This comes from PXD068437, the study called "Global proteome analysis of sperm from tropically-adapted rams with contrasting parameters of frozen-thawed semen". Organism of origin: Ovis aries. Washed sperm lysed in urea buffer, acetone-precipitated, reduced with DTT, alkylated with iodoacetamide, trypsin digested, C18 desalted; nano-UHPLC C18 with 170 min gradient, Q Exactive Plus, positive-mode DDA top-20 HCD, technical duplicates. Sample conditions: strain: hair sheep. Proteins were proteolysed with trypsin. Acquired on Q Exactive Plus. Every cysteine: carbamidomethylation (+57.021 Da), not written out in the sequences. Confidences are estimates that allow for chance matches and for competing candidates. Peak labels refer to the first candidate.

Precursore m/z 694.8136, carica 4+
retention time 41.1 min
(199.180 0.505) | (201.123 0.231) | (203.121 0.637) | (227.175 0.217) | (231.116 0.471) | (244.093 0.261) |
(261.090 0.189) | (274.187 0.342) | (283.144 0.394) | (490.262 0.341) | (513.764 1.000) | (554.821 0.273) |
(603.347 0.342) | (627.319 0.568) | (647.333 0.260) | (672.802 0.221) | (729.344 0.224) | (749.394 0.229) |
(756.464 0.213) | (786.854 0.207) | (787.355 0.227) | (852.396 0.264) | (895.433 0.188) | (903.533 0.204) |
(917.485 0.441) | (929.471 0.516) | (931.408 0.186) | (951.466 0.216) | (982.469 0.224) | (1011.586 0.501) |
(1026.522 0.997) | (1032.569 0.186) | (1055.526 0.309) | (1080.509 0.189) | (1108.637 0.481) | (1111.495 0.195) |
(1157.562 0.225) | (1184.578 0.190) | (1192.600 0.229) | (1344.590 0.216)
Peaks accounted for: 274.187 y2 +VR, 490.262 y4 +SE, 627.319 y5 +H, 1055.526 y9, 1184.578 y10 +E, 1344.590 y11 +C, 672.802 y11 2+, 729.344 y12 2+ +L, 786.854 y13 2+ +D, 931.408 y15 2+ +CE, 227.175 b2 +LL, 199.180 a2, 787.355 y13 2+ 13C
Match: LLNESPFNCEDLCEGENKHSEVR - very likely
Mass error: +0.9 ppm
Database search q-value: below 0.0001
Source protein: Uncharacterized protein (JEQ12_019975, A0A6P3TAY9)
Protein positions: 640-662
Measured neutral mass: 2775.225 Da